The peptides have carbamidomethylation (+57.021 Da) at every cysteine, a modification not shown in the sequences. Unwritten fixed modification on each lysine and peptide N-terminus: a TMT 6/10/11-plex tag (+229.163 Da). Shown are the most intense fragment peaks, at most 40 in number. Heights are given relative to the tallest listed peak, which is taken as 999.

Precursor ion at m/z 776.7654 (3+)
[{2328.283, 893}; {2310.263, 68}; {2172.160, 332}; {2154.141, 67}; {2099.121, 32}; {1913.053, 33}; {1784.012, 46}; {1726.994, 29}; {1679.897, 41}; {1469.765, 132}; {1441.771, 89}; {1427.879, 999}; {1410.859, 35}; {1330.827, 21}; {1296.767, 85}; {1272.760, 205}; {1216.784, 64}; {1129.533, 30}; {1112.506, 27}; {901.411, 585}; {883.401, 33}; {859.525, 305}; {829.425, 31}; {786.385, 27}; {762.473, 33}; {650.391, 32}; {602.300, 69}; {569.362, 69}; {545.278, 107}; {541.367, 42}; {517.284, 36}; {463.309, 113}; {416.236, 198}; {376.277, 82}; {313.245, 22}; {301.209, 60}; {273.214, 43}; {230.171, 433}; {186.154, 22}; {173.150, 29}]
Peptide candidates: {"ADEGPSDPNKPLWSK": "99%"}
Chemical formula: C96[13C]12H169N22[15N]3O31 | Theoretical neutral mass: 2327.2730 Da | Intensity explained: 82% | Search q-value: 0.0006 | Protein: Cell division protein ftsN (H16_A0160, Q0KFA9) | Location: 75-89 | Species: Cupriavidus necator
Fragment assignments: 230.17 = cleaved tag | 273.21 = a1 | 301.21 = b1 | 376.28 = y1 | 416.24 = b2 | 463.31 = y2 | 517.28 = a3 | 545.28 = b3 | 569.36 = internal PNK | 602.30 = b4 | 762.47 = y4 | 786.39 = b6 | 859.53 = y5 | 883.40 = b7-H2O | 901.41 = b7 | 1112.51 = b9 | 1216.78 = y6 | 1330.83 = y7 | 1410.86 = y8-NH3 | 1427.88 = y8 | 1441.77 = a10 | 1469.77 = b10 | 1679.90 = b12 | 1726.99 = y11 | 1784.01 = y12 | 1913.05 = y13 | 2328.28 = p

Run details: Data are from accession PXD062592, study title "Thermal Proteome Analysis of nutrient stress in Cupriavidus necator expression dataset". The sample was sourced from Cupriavidus necator H16. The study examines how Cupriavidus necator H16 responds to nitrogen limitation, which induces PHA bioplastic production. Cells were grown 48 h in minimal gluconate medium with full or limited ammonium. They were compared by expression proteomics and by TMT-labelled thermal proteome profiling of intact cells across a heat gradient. Sample details: strain: H16; material: cells. The digestion used trypsin. Instrument = Q Exactive. These are deconvoluted peaks, so an ion of higher charge, the precursor included, can appear at its 1+ m/z.